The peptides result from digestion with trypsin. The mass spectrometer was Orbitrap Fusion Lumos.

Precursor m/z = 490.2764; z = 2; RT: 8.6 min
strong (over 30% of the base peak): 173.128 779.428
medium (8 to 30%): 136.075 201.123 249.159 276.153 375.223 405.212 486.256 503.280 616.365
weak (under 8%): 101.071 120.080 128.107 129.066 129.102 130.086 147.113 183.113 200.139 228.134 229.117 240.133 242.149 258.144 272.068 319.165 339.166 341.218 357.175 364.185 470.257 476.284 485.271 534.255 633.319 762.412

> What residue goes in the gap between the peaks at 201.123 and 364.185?
The gap comes to 163.062. The residue that fits is tyrosine (Y), residue mass 163.063.

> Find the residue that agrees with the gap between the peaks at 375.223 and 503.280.
Subtraction gives 128.057, which matches the residue mass of glutamine (Q) (128.059).

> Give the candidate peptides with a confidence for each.
1) SLYLQVEK | 99%

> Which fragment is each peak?
147.113 -> y1, 276.153 -> y2, 375.223 -> y3, 503.280 -> y4, 616.365 -> y5, 779.428 -> y6, 201.123 -> b2, 364.185 -> b3, 129.102 -> y1-H2O, 130.086 -> y1-NH3, 258.144 -> y2-H2O, 485.271 -> y4-H2O, 486.256 -> y4-NH3, 183.113 -> b2-H2O, 173.128 -> a2, 200.139 -> int. QV-CO, 228.134 -> int. QV, 229.117 -> int. VE, 242.149 -> int. LQ, 339.166 -> int. QVE-H2O, 341.218 -> int. LQV, 357.175 -> int. QVE, 405.212 -> int. YLQ, 470.257 -> int. LQVE, 101.071 -> immonium Q, 136.075 -> immonium Y

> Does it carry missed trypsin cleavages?
No.

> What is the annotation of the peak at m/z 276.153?
The peak at m/z 276.153 comes from y2, that is, the last 2 residues (EK), charge 1+.

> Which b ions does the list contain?
b2 and b3.